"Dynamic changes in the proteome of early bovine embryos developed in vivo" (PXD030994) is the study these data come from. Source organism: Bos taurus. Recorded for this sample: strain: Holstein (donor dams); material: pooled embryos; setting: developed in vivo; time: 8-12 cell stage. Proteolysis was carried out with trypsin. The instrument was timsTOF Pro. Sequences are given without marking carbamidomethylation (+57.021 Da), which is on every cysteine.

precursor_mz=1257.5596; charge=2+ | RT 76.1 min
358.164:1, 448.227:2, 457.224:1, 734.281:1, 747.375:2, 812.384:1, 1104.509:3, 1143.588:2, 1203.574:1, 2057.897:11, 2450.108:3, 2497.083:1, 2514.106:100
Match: LEDVPDM[+15.9949]NYFAVNNEGEICIR
Estimated confidence: 0.90
Molecular formula: C107H164N28O38S2
Calculated mass: 2513.1203 Da
Explained intensity: 94%
Backbone bonds with an ion: 6 of 20
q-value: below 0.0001
Source protein: Long-chain-fatty-acid--CoA ligase (ACSL5, A0AAA9U1A1)
Peaks accounted for: 358.164: b3 | 448.227: y3 | 457.224: b4 | 747.375: y6 | 1104.509: y9 | 1203.574: y10 | 2057.897: y17 | 2514.106: prec